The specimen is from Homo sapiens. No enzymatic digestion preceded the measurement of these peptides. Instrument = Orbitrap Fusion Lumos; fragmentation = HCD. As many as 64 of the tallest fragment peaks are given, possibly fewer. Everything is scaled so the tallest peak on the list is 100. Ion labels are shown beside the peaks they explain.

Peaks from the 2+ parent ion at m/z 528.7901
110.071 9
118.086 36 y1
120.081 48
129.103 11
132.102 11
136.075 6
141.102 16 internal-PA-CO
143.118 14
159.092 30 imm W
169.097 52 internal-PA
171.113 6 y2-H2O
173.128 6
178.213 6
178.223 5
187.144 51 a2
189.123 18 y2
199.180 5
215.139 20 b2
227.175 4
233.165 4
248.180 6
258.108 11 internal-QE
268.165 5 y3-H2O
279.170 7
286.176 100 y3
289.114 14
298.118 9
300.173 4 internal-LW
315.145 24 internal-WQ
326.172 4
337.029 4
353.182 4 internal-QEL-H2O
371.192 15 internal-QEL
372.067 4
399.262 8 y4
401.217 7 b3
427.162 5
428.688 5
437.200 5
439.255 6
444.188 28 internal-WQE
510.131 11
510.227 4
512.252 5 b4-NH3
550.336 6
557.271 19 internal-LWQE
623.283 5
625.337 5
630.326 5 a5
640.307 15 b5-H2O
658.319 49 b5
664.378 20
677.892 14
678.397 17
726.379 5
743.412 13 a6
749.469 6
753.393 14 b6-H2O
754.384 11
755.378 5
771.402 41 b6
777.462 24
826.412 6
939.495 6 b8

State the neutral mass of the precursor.
A neutral mass of 1055.566 Da follows from (m/z − 1.00728) × 2.

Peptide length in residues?
The peptide has 9 residues.

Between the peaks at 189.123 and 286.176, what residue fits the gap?
With a residue mass of 97.053, proline (P) matches the gap of 97.053.

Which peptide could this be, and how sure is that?
TLWQELPAV [99%]

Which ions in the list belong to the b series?
b2, b3, b5, b6 and b8.

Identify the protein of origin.
Rho guanine nucleotide exchange factor 15 (ARHGEF15, O94989), residues 394 to 402.

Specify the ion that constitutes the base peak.
mz=286.176; ion=y3; description=the last 3 residues (PAV), charge 1+

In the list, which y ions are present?
y1, y2, y3 and y4.